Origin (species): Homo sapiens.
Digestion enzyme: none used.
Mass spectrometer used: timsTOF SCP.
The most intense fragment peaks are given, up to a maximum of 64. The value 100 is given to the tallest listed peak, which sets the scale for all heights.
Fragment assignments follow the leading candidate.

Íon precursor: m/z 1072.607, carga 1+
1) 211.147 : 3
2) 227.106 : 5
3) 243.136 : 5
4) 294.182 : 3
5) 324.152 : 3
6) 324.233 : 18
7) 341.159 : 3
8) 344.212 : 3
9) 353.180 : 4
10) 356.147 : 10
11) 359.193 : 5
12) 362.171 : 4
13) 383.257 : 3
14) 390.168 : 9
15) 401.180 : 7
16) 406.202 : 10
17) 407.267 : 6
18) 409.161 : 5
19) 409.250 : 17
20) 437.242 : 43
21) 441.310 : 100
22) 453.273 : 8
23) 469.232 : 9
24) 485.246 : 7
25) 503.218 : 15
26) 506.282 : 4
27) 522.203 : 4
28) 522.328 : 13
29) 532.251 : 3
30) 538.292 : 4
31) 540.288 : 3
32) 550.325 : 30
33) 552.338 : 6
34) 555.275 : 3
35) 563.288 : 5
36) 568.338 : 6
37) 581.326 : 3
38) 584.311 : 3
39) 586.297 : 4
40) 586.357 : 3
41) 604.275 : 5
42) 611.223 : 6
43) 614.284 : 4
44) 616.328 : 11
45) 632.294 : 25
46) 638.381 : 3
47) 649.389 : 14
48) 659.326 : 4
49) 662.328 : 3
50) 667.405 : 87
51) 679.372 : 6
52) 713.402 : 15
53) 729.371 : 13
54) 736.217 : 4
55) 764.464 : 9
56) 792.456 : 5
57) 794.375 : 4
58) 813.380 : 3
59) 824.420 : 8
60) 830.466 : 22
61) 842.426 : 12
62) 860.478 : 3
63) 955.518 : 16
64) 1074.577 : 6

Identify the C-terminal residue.
V = valine.

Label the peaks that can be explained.
441.310 (y4+), 667.405 (y6+ +PE), 830.466 (y7+ +Y), 243.136 (b2+ +EL), 406.202 (b3+ +Y), 632.294 (b5+ +PE), 842.426 (b7+ +PL), 955.518 (b8+ +L), 552.338 (y5-H2O+), 649.389 (y6-H2O+), 485.246 (b4-H2O+), 614.284 (b5-H2O+), 824.420 (b7-H2O+), 211.147 (int. PL), 227.106 (int. PE), 324.152 (int. PEP), 324.233 (int. PLL), 390.168 (int. YPE), 437.242 (int. PEPL), 453.273 (int. EPLL), 550.325 (int. PEPLL)

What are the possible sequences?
{"ELYPEPLLV": 0.99}